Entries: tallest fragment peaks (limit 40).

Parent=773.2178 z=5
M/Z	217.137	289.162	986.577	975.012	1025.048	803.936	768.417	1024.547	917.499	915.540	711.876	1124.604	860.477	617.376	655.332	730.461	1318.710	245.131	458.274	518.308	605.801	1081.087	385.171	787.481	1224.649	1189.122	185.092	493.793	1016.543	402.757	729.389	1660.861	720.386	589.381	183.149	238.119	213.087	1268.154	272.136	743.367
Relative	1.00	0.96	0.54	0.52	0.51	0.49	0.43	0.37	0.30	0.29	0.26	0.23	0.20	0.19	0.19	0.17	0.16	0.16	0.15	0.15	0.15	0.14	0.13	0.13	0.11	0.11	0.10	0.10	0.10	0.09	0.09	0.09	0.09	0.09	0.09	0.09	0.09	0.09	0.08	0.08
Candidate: MIPLGLHVLGQAPSAESLVDNLALLVSHSRPELDNR
Chance of being right: 0.90
Competing matches: -
Elemental formula: C169H281N49O52S
Calculated mass: 3861.0571 Da
Intensity explained: 75%
Backbone bonds with an ion: 17 of 35
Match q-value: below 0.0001
From protein: magnesium chelatase (bchH-1, Q8KB39)
Position in protein: 707-742
Organism: Chlorobaculum tepidum
Peak annotations: 185.092 internal-PS, 217.137 a2, 245.131 b2, 272.136 y2-NH3, 289.162 y2, 385.171 internal-PSAE, 518.308 internal-PLGLH, 605.801 y10^2, 617.376 internal-PLGLHV, 655.332 y11^2, 711.876 y12^2, 743.367 y6, 768.417 y13^2, 803.936 y14^2, 860.477 y15^2, 917.499 y16^2, 975.012 y17^2, 1024.547 y18^2, 1025.048 y18^2 13C, 1081.087 y19^2, 1124.604 y20^2, 1189.122 y21^2, 1224.649 y22^2, 1268.154 y23^2

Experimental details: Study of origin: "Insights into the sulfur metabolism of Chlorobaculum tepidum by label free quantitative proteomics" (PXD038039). In terms of species, the sample is from Chlorobaculum tepidum TLS. Conditions of this sample: material: whole cell lysate; time: 20 hours post incubation. Protein cleavage by trypsin. Fragmentation was done with HCD.